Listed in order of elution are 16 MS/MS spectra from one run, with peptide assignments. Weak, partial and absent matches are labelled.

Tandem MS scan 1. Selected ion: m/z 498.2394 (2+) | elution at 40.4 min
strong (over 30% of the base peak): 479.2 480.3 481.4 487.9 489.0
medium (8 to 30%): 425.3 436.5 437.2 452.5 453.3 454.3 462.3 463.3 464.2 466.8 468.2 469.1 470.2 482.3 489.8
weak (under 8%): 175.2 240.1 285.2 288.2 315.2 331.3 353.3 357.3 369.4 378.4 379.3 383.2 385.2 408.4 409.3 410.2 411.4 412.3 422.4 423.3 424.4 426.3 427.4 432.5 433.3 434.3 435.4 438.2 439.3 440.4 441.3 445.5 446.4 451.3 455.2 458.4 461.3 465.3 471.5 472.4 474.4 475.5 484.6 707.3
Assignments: none made
Proposed sequence: no reliable match

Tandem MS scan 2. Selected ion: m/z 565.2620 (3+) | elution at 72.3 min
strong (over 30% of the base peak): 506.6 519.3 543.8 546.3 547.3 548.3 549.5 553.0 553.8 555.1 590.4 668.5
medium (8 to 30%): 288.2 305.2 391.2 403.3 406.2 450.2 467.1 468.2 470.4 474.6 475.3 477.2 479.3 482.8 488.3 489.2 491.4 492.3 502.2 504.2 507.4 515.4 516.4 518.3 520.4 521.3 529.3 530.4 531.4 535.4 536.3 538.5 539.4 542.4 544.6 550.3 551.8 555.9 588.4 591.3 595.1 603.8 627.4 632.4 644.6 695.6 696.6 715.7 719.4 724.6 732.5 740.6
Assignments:
y(3) 305.2
y(4) 406.2
y(5) 519.3
y(6) 590.4
y(7) 719.4
y(10)^2 539.4
y(11)^2 603.8
y(12)^2 668.5
y(13)^2 732.5
b(9)^2 553.0
b(10)^2 588.4
b(12)^2 695.6
b(8)^2 or b(4) 488.3
y(6)+i 591.3
Proposed sequence: DS(+27.99)QEEEKTEALTSAK [favoured]; alternatively (+27.99)-DSQEEEKTEALTSAK [outside chance]
These differ only in where the modification sits.

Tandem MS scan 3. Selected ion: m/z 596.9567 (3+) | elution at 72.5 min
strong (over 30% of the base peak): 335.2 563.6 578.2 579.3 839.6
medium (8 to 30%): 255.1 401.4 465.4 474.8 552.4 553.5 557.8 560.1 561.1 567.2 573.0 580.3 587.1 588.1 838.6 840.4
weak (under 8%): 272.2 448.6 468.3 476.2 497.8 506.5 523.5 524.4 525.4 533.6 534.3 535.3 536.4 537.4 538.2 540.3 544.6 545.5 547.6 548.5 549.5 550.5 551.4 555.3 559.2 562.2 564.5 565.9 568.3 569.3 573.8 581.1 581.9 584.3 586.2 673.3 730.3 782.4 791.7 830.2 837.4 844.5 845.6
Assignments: none made
Proposed sequence: unidentified

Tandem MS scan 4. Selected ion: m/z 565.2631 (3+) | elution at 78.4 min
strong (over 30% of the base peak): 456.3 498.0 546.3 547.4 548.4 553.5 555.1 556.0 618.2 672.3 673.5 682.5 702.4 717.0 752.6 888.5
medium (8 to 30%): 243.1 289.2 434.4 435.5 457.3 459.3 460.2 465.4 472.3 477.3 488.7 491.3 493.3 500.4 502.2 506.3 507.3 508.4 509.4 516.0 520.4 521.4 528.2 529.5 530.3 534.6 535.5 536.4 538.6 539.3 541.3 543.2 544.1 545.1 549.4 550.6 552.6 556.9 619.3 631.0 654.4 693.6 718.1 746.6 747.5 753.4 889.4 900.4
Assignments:
y(4) 434.4
y(5) 547.4
y(10)^2 553.5
y(12)^2 682.5
y(13)^2 746.6
y(13)^3 498.0
b(4) 460.2
b(11)^2 631.0
y(6) or y(11)^2 618.2
Proposed sequence: DSQEEEKTEALTS(+27.99)AK [favoured]; alternatively DSQEEEKTEALT(+27.99)SAK [outside chance]
These differ only in where the modification sits.

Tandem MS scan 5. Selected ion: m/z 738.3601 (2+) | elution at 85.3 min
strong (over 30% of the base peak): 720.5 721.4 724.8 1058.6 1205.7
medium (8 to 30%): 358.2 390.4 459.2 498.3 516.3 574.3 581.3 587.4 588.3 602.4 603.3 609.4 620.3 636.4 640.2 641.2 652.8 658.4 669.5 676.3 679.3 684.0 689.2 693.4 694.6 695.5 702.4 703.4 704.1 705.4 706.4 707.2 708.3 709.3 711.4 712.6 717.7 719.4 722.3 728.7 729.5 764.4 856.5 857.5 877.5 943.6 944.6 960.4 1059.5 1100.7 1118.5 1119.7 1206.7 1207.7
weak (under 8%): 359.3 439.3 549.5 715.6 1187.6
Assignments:
y(3) 358.2
y(4) 459.2
y(6) 587.4
y(7) 658.4
y(9) 856.5
y(10) 943.6
y(11) 1058.6
y(12) 1205.7
b(6) 620.3
b(10) 960.4
b(12) 1118.5
y(5)-H2O 498.3
b(6)-NH3 603.3
a(4) 390.4
b(5)-NH3 or y(5) 516.3
parent-H2O^2 729.5
y(3)+i 359.3
y(6)+i 588.3
y(9)+i 857.5
y(10)+i 944.6
y(11)+i 1059.5
b(12)+i 1119.7
y(12)+i 1206.7
Proposed sequence: GNVFS(+27.99)SPTAAGTPNK [favoured]; alternatively GNVFSS(+27.99)PTAAGTPNK [outside chance]
These differ only in where the modification sits.

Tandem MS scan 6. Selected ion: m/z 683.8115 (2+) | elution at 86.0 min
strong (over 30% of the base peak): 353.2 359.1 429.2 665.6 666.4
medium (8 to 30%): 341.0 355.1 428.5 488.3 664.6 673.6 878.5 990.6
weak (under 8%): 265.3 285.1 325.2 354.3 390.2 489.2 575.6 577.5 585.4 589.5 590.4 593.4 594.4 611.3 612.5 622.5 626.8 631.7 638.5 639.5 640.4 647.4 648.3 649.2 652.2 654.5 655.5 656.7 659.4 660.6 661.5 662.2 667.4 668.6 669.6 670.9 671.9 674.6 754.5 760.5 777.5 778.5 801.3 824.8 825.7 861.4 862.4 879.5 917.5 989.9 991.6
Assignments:
y(3) 359.1
y(4) 488.3
y(5) 589.5
y(7) 777.5
y(8) 878.5
b(3) 390.2
b(5) 590.4
b(7) 778.5
b(8) 879.5
b(6)-H2O 659.4
b(9)-H2O 990.6
b(9)-H2O+i 991.6
Proposed sequence: (+27.99)-ETMVTSTTEPSR [probable]
Monoisotopic mass: 1365.6082 Da | Mass error: +0.2 ppm

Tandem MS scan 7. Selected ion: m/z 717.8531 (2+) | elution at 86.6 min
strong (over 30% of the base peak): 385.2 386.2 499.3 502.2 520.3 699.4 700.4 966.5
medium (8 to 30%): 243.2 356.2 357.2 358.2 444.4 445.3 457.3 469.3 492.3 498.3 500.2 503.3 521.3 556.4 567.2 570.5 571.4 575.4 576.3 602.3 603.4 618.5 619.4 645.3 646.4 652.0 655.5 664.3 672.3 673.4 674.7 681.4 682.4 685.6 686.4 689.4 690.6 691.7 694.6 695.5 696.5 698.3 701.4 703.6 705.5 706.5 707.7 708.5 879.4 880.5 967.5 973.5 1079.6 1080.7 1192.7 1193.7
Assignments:
y(6) 618.5
y(7) 705.5
y(8) 879.4
y(9) 966.5
y(10) 1079.6
y(11) 1192.7
b(2) 243.2
b(3) 356.2
b(4) 469.3
b(5) 556.4
y(7)+i 706.5
y(8)+i 880.5
y(9)+i 967.5
y(10)+i 1080.7
y(11)+i 1193.7
Proposed sequence: NQLLSC(+71.04)SADGTVR [uncertain]

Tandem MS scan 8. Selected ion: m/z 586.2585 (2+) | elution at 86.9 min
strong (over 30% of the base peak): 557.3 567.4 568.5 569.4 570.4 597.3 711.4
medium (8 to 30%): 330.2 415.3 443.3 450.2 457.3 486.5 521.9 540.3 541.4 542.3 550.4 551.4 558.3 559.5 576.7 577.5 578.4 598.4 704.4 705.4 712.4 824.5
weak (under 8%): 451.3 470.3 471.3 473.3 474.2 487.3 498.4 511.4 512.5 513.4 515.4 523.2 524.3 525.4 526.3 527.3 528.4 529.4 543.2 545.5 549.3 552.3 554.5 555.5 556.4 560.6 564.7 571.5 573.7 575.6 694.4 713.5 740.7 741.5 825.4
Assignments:
y(3) 450.2
y(4) 597.3
y(5) 711.4
y(6) 824.5
y(7)^2 486.5
y(8)^2 521.9
b(3)-H2O 330.2
b(4)-H2O 443.3
b(5)-H2O 557.3
b(6)-H2O 704.4
parent-H2O^2 577.5
y(3)+i 451.3
b(5)-H2O+i 558.3
y(4)+i 598.4
b(6)-H2O+i 705.4
y(5)+i 712.4
y(6)+i 825.4
Proposed sequence: EAM(+15.99)LNFC(+71.04)EK [favoured]

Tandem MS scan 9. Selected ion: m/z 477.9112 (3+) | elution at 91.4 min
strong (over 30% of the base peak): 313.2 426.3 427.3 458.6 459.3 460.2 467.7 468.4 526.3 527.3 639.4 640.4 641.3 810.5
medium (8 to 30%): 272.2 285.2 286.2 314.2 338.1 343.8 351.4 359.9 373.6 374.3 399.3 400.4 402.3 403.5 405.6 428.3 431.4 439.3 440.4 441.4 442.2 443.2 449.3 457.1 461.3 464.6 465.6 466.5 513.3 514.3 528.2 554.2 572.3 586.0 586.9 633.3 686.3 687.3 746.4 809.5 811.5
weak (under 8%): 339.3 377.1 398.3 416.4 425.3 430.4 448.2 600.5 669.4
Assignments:
y(2) 272.2
y(5) 572.3
y(6) 686.3
y(6)^2 343.8
y(9)^2 514.3
b(5) 633.3
b(6) 746.4
y(4)-H2O 439.3
y(6)-NH3 669.4
a(3) 377.1
y(8)^2 or y(4) 457.1
Proposed sequence: FKEDLLNN(+0.98)GQPR [uncertain]

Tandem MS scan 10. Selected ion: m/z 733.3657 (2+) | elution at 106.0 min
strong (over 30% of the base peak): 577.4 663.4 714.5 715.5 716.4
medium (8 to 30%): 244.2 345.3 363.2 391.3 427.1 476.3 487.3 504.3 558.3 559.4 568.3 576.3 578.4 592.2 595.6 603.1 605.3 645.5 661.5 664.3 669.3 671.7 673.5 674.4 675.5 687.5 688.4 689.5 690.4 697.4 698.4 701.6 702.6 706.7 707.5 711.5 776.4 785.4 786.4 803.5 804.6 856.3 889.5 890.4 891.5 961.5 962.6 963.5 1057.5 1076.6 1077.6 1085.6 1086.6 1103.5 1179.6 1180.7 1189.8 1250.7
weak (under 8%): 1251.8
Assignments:
y(3) 363.2
y(4) 476.3
y(5) 577.4
y(6) 690.4
y(7) 803.5
y(8) 963.5
y(10) 1179.6
y(11) 1250.7
y(12)^2 661.5
b(7) 663.4
b(8) 776.4
b(9) 889.5
b(11) 1103.5
b(11)-H2O 1085.6
y(5)+i 578.4
b(7)+i 664.3
y(7)+i 804.6
y(10)+i 1180.7
y(11)+i 1251.8
Proposed sequence: GSAAS(+27.99)TC(+57.02)ILTIESK [uncertain]; alternatively GSAAST(+27.99)C(+57.02)ILTIESK [outside chance]; alternatively (+27.99)-GSAASTC(+57.02)ILTIESK [outside chance]
These differ only in where the modification sits.

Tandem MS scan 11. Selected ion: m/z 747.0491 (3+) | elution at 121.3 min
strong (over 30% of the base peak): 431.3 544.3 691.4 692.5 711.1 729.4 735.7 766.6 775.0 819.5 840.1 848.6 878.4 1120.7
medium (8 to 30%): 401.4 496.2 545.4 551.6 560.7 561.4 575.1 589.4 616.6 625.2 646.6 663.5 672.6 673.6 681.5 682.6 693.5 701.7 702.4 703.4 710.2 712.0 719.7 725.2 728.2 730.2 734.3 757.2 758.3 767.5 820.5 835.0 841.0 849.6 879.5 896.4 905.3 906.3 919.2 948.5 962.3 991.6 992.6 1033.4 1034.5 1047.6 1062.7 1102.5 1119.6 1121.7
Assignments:
y(5) 589.4
y(19)^2 1062.7
b(9) 905.3
b(13)^2 711.1
y(12)^2 or b(13)-H2O^2 702.4
b(9)+i 906.3
Proposed sequence: LAEFSSQAAEEEEKVKSLNK isolated at M+2 [uncertain]

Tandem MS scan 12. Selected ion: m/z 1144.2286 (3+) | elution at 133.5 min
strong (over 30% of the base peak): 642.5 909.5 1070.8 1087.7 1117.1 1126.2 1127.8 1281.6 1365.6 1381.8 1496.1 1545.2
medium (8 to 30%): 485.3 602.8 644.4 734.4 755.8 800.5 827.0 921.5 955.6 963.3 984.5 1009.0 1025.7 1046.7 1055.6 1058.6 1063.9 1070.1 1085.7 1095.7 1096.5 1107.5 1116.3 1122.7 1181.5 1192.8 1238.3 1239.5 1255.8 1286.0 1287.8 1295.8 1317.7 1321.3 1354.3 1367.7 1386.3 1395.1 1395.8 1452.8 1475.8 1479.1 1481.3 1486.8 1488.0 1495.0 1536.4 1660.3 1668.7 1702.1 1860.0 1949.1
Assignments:
y(6) 642.5
y(23)^2 1181.5
b(4) 485.3
b(8) 955.6
b(9) 1070.8
b(17)^2 909.5
b(26)^2 1395.1
b(28)^2 1495.0
b(29)^2 1545.2
b(26)-H2O^2 1386.3
Proposed sequence: RAEQIEDIN(+0.98)NTGTESASEEGDDSLLITVVPVK [outside chance]; alternatively RAEQIEDINN(+0.98)TGTESASEEGDDSLLITVVPVK [outside chance]
These differ only in where the modification sits.

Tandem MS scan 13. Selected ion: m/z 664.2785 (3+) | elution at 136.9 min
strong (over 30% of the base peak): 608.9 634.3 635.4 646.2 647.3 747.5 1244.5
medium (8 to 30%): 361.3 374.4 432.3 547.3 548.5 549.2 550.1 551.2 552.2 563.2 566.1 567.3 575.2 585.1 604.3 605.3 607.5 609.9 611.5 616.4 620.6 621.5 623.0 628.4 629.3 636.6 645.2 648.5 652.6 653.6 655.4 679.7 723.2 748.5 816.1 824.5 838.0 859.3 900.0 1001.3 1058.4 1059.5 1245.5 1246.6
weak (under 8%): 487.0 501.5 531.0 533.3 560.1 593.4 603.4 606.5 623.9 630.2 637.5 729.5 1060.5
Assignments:
y(3) 361.3
y(4) 432.3
y(5) 547.3
y(6) 634.3
y(7) 747.5
y(7)^2 374.4
b(5) 563.2
b(6) 723.2
b(8) 1001.3
b(8)^2 501.5
b(9) 1058.4
b(10) 1244.5
b(10)^2 623.0
b(11)^2 679.7
b(14)^2 816.1
b(15)^2 859.3
y(6)-H2O 616.4
y(7)-H2O 729.5
b(16)-H2O^2 900.0
y(5)+i 548.5
y(6)+i 635.4
y(7)+i 748.5
b(9)+i 1059.5
b(10)+i 1245.5
Proposed sequence: N(+0.98)GFDQC(+57.02)DYGWLSDASVR [probable]
Monoisotopic mass: 1989.8163 Da | Mass error: -1.3 ppm

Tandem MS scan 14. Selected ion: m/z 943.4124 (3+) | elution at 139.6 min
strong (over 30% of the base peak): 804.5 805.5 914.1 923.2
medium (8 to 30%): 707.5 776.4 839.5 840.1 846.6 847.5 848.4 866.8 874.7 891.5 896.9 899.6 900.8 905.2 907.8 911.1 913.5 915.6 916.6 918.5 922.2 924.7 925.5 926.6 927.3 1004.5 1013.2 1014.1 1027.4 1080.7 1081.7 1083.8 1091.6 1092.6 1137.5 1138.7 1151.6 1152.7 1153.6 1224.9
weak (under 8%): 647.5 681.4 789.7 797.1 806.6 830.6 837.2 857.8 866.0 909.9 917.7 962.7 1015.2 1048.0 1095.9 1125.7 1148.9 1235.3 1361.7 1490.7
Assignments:
y(7) 707.5
y(8) 804.5
y(10) 1080.7
y(11) 1137.5
y(12) 1224.9
y(16)^2 839.5
y(17)^2 896.9
y(20)^2 1027.4
y(21)^2 1091.6
y(23)^2 1235.3
b(5) 647.5
b(6) 776.4
b(7) 923.2
b(10) 1151.6
b(12) 1361.7
b(13) 1490.7
b(15)^2 846.6
b(18)^2 1013.2
b(21)^2 1125.7
y(9)-H2O 915.6
y(16)-H2O^2 830.6
b(16)-H2O^2 866.0
y(8)+i 805.5
b(10)+i 1152.7
Proposed sequence: NMNC(+71.04)IEM(+15.99)GGNPLENSGFEPGAFDGLK [favoured]

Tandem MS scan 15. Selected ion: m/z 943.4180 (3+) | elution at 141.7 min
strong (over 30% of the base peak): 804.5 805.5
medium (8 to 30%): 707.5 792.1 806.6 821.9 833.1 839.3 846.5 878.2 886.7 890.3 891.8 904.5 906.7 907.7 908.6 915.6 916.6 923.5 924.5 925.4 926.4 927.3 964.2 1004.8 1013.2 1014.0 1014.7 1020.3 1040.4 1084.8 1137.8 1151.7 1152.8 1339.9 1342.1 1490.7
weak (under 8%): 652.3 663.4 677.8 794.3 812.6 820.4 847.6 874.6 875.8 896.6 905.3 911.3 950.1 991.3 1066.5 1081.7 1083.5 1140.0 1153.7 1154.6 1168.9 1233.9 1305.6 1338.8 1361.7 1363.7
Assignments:
y(7) 707.5
y(8) 804.5
y(11) 1137.8
y(13) 1338.8
y(17)^2 896.6
y(21)^2 1083.5
b(5) 663.4
b(7) 923.5
b(10) 1151.7
b(12) 1361.7
b(13) 1490.7
b(15)^2 846.5
b(18)^2 1013.2
b(25)^2 1342.1
y(9)-H2O 915.6
y(8)+i 805.5
b(10)+i 1152.8
Proposed sequence: NM(+15.99)NC(+71.04)IEMGGNPLENSGFEPGAFDGLK [outside chance]

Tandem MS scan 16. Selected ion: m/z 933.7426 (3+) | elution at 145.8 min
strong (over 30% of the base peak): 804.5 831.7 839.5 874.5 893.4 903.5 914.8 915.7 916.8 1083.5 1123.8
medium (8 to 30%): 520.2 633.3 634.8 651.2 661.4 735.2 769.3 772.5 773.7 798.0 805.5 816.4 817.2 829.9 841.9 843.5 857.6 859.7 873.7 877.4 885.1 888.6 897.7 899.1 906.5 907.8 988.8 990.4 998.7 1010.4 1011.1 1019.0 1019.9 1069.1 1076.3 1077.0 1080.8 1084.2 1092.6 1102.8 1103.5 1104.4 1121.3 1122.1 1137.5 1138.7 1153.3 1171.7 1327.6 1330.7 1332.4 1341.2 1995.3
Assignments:
y(8) 804.5
y(10) 1080.8
y(11) 1137.5
y(16)^2 839.5
y(20)^2 1019.0
y(21)^2 1083.5
b(4) 520.2
b(5) 633.3
b(7) 893.4
b(10) 1121.3
b(15)^2 831.7
b(9)-NH3 990.4
b(10)-NH3 1104.4
y(8)+i 805.5
y(11)+i 1138.7
Proposed sequence: NMNC(+57.02)IEMGGNPLENSGFEPGAFDGLK isolated at M+1 [probable]
Monoisotopic mass: 2797.2146 Da

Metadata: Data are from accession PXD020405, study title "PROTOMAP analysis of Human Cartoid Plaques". The sample material stems from Homo sapiens. Experimental condition: material: carotid atherosclerotic plaque tissue; clinical group: carotid atherosclerosis; method: SDS-PAGE in-gel tryptic digest, label-free LC-MS/MS; fraction: gel band 6. Protease for the digest: trypsin. Fragmented using CID. Fragments were measured at unit resolution, so match them within 0.5 m/z.